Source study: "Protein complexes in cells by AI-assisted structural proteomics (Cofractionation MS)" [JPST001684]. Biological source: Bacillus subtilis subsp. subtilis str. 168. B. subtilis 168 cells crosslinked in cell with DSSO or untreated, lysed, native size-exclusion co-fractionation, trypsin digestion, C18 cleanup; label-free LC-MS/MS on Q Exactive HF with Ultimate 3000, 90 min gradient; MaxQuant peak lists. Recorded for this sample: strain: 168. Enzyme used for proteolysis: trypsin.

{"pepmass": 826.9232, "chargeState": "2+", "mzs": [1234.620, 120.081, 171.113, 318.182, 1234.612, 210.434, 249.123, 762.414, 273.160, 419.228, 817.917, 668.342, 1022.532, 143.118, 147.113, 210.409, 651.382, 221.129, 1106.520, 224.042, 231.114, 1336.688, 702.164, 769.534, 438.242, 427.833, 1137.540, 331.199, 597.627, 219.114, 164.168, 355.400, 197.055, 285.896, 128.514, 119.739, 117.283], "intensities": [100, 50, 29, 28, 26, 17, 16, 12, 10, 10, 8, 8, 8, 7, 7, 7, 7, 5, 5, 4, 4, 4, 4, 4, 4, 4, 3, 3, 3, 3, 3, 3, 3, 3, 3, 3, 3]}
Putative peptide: VAFTPDEEIGRGPHK
Est. probability: 0.99
Theoretical neutral mass: 1651.8318 Da
Intensity explained: 69%
Backbone bonds with an ion: 7 of 14
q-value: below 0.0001
Protein's organism: Bacillus subtilis
Observed mass: 1651.832 Da
Residues the ladder does not order: V1-A2, P5-D6, E7-I9, G10-R11, G12-H14
Assigned peaks: 120.081 -> immonium F, 143.118 -> a2, 147.113 -> y1, 171.113 -> b2, 219.114 -> internal AF, 221.129 -> internal FT-CO, 231.114 -> internal FT-H2O, 249.123 -> internal FT, 318.182 -> b3, 419.228 -> b4, 438.242 -> y4, 651.382 -> y6, 668.342 -> y12²⁺, 817.917 -> p-H2O²⁺, 1022.532 -> y9, 1234.620 -> y11